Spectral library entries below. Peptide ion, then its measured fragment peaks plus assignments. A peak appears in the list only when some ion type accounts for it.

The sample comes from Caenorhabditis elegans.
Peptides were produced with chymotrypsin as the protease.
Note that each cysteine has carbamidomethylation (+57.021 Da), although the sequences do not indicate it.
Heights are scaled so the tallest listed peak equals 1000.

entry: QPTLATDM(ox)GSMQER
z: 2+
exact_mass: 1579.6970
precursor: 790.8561
peak_mz: [158.09, 175.12, 208.11, 226.12, 268.17, 286.15, 286.18, 287.13, 294.18, 304.16, 309.16, 310.14, 312.19, 327.17, 364.12, 415.19, 422.24, 423.22, 432.22, 440.25, 493.28, 562.23, 563.26, 594.33, 650.29, 689.31, 707.32, 709.35, 854.35, 905.38, 969.38, 1000.44, 1006.43, 1052.42, 1070.43, 1077.46, 1123.45, 1141.46, 1190.55, 1254.55, 1291.60, 1337.58, 1355.59]
i: [34, 236, 593, 55, 21, 21, 43, 20, 29, 70, 105, 502, 29, 33, 23, 54, 81, 308, 107, 19, 58, 54, 135, 23, 121, 21, 453, 137, 246, 440, 233, 25, 1000, 55, 488, 981, 85, 447, 217, 76, 577, 27, 154]
ion: ["y1-NH3", "y1", "b2-H2O", "b2", "int TLA-H2O", "y2-H2O", "int TLA", "y2-NH3", "int PTL-H2O", "y2", "b3-H2O", "b3-NH3", "int PTL", "b3", "int TDM(ox)", "y3-NH3", "b4-H2O", "b4-NH3", "y3", "b4", "b5-H2O", "y10-H2O 2+", "y4", "b6-H2O", "y5", "y6-H2O", "y6", "b7-H2O", "y7", "y8-CH4SO", "y8", "b10-H2O", "y9-CH4SO", "y9-H2O", "y9", "y10-CH4SO", "y10-H2O", "y10", "y11-CH4SO", "y11", "y12-CH4SO", "y12-H2O", "y12"]
Probability: 99%